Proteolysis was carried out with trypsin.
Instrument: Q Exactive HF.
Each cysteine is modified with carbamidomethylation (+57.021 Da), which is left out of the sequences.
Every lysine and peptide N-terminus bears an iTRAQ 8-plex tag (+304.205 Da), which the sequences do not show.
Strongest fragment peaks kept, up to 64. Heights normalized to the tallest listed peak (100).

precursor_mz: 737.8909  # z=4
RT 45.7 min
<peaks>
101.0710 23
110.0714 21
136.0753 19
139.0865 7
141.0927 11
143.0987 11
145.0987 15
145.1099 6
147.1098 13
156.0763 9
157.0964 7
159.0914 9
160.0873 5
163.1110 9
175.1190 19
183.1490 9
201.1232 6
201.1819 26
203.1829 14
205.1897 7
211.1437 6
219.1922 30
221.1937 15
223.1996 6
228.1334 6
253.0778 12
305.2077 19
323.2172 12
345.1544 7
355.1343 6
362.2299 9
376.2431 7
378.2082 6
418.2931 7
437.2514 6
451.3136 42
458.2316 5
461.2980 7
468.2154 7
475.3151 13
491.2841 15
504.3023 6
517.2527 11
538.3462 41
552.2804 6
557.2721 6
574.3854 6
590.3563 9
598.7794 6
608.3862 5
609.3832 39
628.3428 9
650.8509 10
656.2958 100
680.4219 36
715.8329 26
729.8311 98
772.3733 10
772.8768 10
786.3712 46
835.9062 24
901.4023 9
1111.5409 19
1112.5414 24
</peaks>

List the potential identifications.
{"AQHNYDYDFIVIGGGSGGLAASK": "99%"}

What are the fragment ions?
451.3136 (y_1); 538.3462 (y_2); 609.3832 (y_3); 680.4219 (y_4); 376.2431 (b_1); 504.3023 (b_2); 378.2082 (b_4^2+); 517.2527 (b_6^2+); 598.7794 (b_7^2+); 656.2958 (b_8^2+); 729.8311 (b_9^2+); 786.3712 (b_10^2+); 835.9062 (b_11^2+); 228.1334 (int(IGG)); 101.0710 (imm(Q)); 110.0714 (imm(H)); 136.0753 (imm(Y))

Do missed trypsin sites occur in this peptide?
Count: 0.

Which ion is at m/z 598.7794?
That's b_7^2+ at m/z 598.7794, in other words the first 7 residues (AQHNYDY), charge 2+.

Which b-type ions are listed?
b1, b2, b4, b6, b7, b8, b9, b10 and b11.

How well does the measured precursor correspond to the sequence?
That is an error of +1.9 ppm, since the calculated m/z is 737.8895.